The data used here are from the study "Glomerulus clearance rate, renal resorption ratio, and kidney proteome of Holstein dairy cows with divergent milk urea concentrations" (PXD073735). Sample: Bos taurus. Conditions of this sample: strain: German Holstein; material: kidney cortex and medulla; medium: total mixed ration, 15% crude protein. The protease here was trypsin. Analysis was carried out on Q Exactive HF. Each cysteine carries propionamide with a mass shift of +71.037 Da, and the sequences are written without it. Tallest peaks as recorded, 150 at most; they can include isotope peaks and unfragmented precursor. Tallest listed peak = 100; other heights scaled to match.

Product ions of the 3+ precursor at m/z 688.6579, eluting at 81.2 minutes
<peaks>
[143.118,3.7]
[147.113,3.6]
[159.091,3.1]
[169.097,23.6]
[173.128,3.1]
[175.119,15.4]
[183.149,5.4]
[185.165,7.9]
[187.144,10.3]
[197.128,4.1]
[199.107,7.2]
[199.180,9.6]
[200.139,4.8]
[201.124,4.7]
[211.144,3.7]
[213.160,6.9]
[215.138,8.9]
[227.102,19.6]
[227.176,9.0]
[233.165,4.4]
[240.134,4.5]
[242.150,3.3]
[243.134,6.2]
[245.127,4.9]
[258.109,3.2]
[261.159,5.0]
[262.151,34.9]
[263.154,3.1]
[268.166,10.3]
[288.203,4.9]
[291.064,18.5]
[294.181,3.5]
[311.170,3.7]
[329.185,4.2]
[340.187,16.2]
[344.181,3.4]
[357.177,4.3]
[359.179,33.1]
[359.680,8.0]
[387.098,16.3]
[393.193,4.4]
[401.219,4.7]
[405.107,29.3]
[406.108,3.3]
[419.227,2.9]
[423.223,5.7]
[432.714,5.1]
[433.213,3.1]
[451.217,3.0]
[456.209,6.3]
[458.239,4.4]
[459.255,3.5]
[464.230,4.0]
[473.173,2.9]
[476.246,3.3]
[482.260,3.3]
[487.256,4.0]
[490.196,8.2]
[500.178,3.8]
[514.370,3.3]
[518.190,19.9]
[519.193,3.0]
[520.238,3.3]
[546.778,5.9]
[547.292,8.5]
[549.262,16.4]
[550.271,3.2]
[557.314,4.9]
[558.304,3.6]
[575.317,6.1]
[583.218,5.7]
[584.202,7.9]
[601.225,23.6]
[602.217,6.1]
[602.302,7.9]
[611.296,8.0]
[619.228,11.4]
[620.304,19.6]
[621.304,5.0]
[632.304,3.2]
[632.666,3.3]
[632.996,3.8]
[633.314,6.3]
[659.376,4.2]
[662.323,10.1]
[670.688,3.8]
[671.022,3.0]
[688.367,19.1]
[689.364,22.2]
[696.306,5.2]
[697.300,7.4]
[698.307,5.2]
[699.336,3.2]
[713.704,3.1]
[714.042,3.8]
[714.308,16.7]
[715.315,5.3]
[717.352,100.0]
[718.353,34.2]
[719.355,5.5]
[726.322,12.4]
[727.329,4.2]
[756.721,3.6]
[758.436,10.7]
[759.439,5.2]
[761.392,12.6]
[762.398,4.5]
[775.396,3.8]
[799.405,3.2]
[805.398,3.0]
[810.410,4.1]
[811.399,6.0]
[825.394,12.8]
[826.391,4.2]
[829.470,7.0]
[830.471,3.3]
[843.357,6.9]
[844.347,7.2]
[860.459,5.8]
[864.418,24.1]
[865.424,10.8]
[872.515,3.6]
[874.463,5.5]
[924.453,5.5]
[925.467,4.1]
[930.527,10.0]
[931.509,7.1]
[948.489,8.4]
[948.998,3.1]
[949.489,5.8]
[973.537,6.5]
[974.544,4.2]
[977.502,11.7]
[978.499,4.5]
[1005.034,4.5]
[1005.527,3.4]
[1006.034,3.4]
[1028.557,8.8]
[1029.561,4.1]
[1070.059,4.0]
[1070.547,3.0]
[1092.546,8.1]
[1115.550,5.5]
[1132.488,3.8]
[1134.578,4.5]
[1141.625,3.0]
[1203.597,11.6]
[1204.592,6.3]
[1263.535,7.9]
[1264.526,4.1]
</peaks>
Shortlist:
- [Formyl]-DM[Oxidation]NLTLEPEIFPAATDSR, very likely
PTMs: formylation on the N-terminus and oxidation on M2
Calculated mass: 2062.9517 Da
Mass error: +0.1 ppm
Intensity explained: 54%
Backbone bonds with an ion: 11 of 17
Source protein: N-acyl-aliphatic-L-amino acid amidohydrolase (ACY1, F1MR63)
Observed mass: 2062.952 Da
Identified fragments:
- 717.352: y7
- 262.151: y2
- 718.353: y7 13C
- 359.179: y7^2
- 405.107: b3
- 864.418: y8
- 169.097: PA internal
- 601.225: b5-H2O
- 518.190: b4
- 227.102: EP internal
- 620.304: y6
- 291.064: b2
- 714.308: b6-H2O
- 549.262: y5
- 387.098: b3-H2O
- 340.187: LEP internal
- 175.119: y1
- 977.502: y9
- 1203.597: y11
- 865.424: y8 13C
- 187.144: LT-CO internal
- 215.138: LT internal
- 490.196: a4
- 359.680: y7^2 13C
- 602.302: y11^2
- 199.107: EP-CO internal
- 843.357: b7-H2O
- 1204.592: y11 13C
- 456.209: PAATD internal
- 243.134: LE internal
- 602.217: b5-NH3
- 719.355: y7 13C2
- 715.315: b6-H2O 13C
- 432.714: y8^2
- 261.159: IF internal
- 621.304: y6 13C
- 245.127: y2-NH3
- 978.499: y9 13C
- 240.134: PAA internal
- 233.165: IF-CO internal
- 197.128: LT-H2O internal
- 487.256: PEIF internal
- 500.178: b4-H2O
- 344.181: TLE internal
- 406.108: b3 13C
- 699.336: y7-H2O
- 550.271: y5 13C
- 433.213: y8^2 13C
- 263.154: y2 13C
- 519.193: b4 13C